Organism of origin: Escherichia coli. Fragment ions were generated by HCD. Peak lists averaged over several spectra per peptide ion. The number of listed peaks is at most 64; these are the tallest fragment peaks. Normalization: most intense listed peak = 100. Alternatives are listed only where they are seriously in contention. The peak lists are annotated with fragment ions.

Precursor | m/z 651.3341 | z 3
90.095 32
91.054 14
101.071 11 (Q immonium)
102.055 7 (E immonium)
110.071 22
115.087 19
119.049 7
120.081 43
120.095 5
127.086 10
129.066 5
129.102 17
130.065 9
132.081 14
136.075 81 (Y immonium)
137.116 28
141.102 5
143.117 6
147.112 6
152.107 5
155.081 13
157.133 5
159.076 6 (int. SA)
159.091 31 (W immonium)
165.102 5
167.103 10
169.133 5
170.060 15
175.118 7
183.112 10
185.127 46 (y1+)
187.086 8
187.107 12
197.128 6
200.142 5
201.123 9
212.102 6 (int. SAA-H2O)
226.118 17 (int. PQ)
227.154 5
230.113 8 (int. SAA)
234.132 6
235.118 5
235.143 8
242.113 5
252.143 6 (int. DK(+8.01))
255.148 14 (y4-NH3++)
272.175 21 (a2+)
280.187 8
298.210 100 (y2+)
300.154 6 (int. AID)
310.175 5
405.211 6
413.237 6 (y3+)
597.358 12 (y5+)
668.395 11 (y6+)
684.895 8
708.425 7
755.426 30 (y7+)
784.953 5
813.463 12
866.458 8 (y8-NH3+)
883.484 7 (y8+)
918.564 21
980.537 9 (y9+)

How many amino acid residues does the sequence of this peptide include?
It has 16 residues.

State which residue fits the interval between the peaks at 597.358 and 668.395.
Peak-to-peak difference 71.037; matches alanine (A), residue mass 71.037.

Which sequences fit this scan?
WIDK(+8.01)EEYPQSAAIDLR(+10.01)
Estimated probability: 0.99

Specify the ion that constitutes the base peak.
What appears at m/z 298.210 is y2+, namely the last 2 residues (LR), charge 1+.

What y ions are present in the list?
y1, y2, y3, y5, y6, y7, y8 and y9.

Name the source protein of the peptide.
Glutamate decarboxylase alpha (gadA, P69908), residues 84 to 99; it is shared, with other genes numbering 1.